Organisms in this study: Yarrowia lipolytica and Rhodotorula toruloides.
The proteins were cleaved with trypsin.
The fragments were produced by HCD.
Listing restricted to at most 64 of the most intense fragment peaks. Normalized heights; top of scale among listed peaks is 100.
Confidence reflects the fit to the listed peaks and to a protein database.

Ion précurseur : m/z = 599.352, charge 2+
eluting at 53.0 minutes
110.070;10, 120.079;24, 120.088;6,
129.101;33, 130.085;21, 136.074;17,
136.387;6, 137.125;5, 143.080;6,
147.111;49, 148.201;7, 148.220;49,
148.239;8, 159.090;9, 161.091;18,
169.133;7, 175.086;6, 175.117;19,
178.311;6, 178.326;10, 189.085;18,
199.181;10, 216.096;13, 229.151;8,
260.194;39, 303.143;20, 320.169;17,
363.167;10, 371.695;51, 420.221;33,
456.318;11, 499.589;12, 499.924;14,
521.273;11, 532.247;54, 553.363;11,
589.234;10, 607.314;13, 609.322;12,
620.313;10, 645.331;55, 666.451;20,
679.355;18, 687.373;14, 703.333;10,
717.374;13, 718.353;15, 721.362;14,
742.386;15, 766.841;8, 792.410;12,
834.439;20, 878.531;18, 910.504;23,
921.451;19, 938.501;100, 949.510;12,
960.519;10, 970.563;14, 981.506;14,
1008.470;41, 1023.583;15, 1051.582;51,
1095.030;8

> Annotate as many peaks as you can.
129.101,y1-18
130.085,y1-17
136.074,Imm-Y
147.111,y1
260.194,y2
303.143,b2-17
320.169,b2
371.695,b6^2+
420.221,b7^2+
456.318,y4
532.247,b4
553.363,y5
645.331,b5
666.451,y6
742.386,b6
878.531,y8
910.504,a8
938.501,b8
1051.582,b9

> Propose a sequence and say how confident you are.
1. YRPDLPPVLK (0.99)

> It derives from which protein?
RHTO0S08e01486g1_1 (RHTO0S_08e01486g, A0A061B6H6, Rhodotorula toruloides), residues 1219 to 1228; the same sequence is also encoded elsewhere (other genes: 3).

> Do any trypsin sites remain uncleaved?
No.

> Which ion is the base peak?
The signal at m/z 938.501 is annotated b8: the first 8 residues (YRPDLPPV), charge 1+.

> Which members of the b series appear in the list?
b2, b4, b5, b6, b7, b8 and b9.